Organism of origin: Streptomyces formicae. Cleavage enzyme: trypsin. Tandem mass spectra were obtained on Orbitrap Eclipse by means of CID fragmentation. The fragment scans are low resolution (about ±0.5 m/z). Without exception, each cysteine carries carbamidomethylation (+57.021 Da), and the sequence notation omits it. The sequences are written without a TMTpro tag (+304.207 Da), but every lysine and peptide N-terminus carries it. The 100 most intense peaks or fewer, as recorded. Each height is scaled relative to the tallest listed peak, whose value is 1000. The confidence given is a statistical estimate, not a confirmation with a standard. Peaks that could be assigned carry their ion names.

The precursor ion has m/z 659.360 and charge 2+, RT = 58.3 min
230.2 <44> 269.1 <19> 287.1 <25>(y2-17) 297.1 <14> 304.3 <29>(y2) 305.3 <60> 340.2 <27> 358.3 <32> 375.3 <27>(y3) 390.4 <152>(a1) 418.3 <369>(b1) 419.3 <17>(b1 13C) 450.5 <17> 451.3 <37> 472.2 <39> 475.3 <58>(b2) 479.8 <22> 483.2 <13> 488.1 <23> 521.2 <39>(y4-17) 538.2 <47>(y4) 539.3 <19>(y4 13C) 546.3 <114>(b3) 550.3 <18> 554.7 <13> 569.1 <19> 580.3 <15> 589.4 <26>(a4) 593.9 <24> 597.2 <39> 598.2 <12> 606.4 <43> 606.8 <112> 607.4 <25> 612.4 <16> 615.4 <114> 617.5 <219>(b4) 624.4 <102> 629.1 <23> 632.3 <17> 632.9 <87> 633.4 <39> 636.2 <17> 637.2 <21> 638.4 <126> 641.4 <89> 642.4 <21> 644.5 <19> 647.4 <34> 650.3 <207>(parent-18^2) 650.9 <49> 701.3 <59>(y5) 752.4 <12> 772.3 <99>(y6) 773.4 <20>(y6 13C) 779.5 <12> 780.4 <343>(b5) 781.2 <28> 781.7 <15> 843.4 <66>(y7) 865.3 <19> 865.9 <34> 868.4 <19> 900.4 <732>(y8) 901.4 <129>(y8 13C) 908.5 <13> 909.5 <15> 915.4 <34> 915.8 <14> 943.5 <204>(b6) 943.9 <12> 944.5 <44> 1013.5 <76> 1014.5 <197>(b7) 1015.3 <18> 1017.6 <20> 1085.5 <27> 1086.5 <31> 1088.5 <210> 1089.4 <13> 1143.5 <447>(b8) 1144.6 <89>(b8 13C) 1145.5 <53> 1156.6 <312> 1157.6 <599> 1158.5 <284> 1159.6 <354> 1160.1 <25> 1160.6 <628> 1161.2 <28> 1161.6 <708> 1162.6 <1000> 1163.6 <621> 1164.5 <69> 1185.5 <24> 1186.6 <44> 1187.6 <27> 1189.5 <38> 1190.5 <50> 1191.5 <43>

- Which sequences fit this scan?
  LGAAYYAER
Confidence: 0.99

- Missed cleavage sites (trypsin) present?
  None present.

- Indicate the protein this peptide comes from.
  Uncharacterized protein (KY5_5377c, A0A291QG26), residues 39 to 47.